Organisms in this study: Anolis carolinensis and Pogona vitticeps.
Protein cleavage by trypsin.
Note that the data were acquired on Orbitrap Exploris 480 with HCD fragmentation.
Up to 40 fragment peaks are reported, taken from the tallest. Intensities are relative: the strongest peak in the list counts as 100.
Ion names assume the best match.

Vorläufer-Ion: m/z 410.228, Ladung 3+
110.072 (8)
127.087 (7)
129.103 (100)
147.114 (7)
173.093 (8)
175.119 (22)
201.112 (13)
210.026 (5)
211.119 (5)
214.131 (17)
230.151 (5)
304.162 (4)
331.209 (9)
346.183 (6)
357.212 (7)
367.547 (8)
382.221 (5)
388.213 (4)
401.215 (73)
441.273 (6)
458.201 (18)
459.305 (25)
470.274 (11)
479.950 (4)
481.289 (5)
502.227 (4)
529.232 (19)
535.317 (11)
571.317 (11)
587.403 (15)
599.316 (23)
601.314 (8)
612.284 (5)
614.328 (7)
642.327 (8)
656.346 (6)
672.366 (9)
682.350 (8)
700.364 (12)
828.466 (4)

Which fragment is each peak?
175.119: y1
304.162: y2
401.215: y3
201.112: y3++
470.274: b4
599.316: b5
700.364: b6
828.466: b7
211.119: b2-NH3
682.350: b6-H2O
672.366: a6

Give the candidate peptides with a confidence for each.
ARLEETKPER - 0.99

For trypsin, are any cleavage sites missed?
The peptide has 1, after R2.